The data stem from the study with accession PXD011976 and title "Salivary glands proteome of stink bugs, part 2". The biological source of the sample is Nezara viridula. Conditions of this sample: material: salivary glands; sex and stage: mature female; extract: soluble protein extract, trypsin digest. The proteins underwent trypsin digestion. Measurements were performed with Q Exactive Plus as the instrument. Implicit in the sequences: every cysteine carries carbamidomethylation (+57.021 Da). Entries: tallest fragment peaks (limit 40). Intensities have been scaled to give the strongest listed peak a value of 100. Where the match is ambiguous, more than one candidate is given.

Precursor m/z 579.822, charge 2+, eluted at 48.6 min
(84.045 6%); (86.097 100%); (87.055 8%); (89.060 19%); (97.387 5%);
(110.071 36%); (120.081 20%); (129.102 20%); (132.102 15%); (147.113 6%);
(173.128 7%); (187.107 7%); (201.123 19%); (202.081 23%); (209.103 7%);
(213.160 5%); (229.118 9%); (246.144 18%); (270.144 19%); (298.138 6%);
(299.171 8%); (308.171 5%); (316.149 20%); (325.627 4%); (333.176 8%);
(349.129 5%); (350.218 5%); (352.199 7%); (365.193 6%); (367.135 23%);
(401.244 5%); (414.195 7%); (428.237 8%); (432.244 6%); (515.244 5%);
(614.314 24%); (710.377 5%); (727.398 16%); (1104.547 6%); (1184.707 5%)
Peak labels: y1 = 132.102; y2 = 246.144; y3 = 333.176; y4 = 432.244; b2 = 201.123; b3 = 316.149; b6 = 614.314; b7 = 727.398; y2-NH3 = 229.118; b3-H2O = 298.138; b7-NH3 = 710.377; a2 = 173.128; int. VS = 187.107; int. SN = 202.081; int. IV = 213.160; int. INA = 299.171; int. DINA = 414.195; immonium L/I = 86.097; immonium N = 87.055
Putative peptide: VTDINAIVSNL
How sure: high, 99%
Runners-up: none
Mods: none
Elemental formula: C50H87N13O18
Theoretical neutral mass: 1157.6292 Da
Protein: Neuropeptide (NEZAVI_LOCUS15768, A0A9P0MZJ6)
Taxon: Nezara viridula
Observed mass: 1157.629 Da
Cleavage: one end was not made by the enzyme
Order not fixed by the main ion series: V1-T2, I4-A6